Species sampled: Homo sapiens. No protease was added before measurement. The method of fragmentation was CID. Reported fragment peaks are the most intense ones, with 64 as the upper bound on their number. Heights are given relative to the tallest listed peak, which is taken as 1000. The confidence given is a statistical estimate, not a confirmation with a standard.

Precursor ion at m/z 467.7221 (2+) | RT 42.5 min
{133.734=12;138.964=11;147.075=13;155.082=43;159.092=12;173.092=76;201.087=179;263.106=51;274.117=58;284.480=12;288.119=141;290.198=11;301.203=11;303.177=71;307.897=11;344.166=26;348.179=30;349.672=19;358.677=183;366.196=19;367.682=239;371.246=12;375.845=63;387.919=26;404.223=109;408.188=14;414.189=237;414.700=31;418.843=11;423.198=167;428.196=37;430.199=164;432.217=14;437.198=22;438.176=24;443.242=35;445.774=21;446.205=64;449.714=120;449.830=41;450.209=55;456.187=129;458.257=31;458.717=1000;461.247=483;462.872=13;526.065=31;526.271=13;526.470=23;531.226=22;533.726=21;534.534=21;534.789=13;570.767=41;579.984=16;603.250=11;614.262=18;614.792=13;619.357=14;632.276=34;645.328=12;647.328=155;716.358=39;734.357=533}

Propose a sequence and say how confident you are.
AESWGTGRA
Posterior probability: 99%

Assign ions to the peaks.
159.092 -> immonium W, 173.092 -> a2+, 201.087 -> b2+, 274.117 -> internal SW, 288.119 -> b3+, 303.177 -> y3+, 358.677 -> y7-H2O++, 367.682 -> y7++, 404.223 -> y4+, 414.189 -> b8-H2O++, 423.198 -> b8++, 456.187 -> b4-H2O+, 458.717 -> p-H2O++, 461.247 -> y5+, 614.262 -> b6-H2O+, 647.328 -> y6+, 734.357 -> y7+

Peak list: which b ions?
b2, b3 and b8.